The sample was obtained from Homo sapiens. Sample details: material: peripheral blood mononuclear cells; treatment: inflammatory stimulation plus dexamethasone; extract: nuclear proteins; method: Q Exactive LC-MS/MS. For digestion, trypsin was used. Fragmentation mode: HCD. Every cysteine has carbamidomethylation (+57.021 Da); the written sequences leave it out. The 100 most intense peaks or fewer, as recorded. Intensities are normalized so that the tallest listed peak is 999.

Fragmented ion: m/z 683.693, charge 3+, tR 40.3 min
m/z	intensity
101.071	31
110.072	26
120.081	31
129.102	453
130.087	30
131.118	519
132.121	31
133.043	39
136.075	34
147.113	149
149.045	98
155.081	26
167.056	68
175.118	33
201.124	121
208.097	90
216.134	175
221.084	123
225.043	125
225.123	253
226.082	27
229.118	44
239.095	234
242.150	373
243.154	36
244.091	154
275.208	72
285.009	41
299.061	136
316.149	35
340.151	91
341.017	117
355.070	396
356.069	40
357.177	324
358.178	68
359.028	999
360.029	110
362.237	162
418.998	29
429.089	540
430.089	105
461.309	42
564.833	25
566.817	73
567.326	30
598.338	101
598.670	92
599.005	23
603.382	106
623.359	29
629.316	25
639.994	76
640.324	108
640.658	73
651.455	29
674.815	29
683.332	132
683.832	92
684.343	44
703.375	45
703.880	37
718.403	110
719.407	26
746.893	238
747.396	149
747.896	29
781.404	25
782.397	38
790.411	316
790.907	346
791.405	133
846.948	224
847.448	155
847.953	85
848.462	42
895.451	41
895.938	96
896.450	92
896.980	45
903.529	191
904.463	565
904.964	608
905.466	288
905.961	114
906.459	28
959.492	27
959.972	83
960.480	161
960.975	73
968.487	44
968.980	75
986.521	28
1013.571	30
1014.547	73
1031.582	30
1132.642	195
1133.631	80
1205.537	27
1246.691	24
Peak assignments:
y(1): 147.113
y(2): 275.208
y(3): 362.237
y(4): 461.309
y(6): 603.382
y(7): 718.403
y(9): 903.529
y(10): 1031.582
y(11): 1132.642
y(11)^2: 566.817
y(12)^2: 623.359
y(13)^2: 703.375
y(14)^2: 746.893
y(15)^2: 790.411
y(16)^2: 846.948
y(17)^2: 904.463
y(18)^2: 968.487
b(2): 242.150
b(3): 357.177
y(1)-H2O: 129.102
y(1)-NH3: 130.087
y(10)-H2O: 1013.571
y(10)-NH3: 1014.547
y(15)-H2O^2: 781.404
y(17)-H2O^2: 895.451
y(17)-NH3^2: 895.938
y(18)-H2O^2: 959.492
y(18)-NH3^2: 959.972
b(2)-NH3: 225.123
b(3)-NH3: 340.151
int. DLS: 316.149
immonium Q: 101.071
immonium C(cam): 133.043
b(2) iso1: 243.154
b(3) iso1: 358.178
y(13)^2 iso1: 703.880
y(7) iso1: 719.407
y(14)^2 iso1: 747.396
y(14)^2 iso2: 747.896
y(15)^2 iso1: 790.907
y(15)^2 iso2: 791.405
y(16)^2 iso1: 847.448
y(16)^2 iso2: 847.953
y(16)^2 iso3: 848.462
y(17)^2 iso1: 904.964
y(17)^2 iso2: 905.466
y(17)^2 iso3: 905.961
y(18)-NH3^2 iso1: 960.480
y(18)-NH3^2 iso2: 960.975
y(18)^2 iso1: 968.980
Proposed peptide: LQDLSSCITQGKDAAVSKK
Match probability: 99%
Modifications: only the fixed ones
Matched intensity: 55%
Bond coverage: 16 of 18
Protein match: Protein PML (PML, P29590)
Position in protein: 383-401
Organism: Homo sapiens
Observed mass: 2048.057 Da